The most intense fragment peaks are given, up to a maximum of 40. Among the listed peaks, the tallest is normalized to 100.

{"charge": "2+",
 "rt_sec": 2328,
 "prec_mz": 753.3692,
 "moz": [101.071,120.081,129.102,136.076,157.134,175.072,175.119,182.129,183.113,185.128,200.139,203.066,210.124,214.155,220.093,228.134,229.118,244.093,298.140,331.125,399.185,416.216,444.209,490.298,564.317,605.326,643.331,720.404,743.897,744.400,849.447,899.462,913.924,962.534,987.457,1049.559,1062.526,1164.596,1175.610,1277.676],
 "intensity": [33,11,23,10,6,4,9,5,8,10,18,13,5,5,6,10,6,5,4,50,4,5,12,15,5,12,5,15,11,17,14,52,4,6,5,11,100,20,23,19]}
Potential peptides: {"SDQIYFFDTTLR": "near certain"}
PTMs: none | Calculated mass: 1504.7198 Da | Matched intensity: 60% | Bond coverage: 7 of 11 | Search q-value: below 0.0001 | Neutral mass: 1504.724 Da
Fragment annotation:
imm Q	101.071
imm F	120.081
imm Y	136.076
a2	175.072
y1	175.119
b2	203.066
int DQ	244.093
b3	331.125
a4	416.216
b4	444.209
y4	490.298
y5	605.326
y10-H2O++	643.331
y7	899.462
y8	1062.526
y9	1175.610

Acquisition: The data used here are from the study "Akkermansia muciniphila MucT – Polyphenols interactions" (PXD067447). The sample under study is from Akkermansia muciniphila ATCC BAA-835. The sample: strain: MucT (ATCC BAA-835); material: cells; medium: basal medium; treatment: vehicle control; time: 21 h. Digest: trypsin. Tandem mass spectra were obtained on Orbitrap Exploris 480 by means of HCD fragmentation.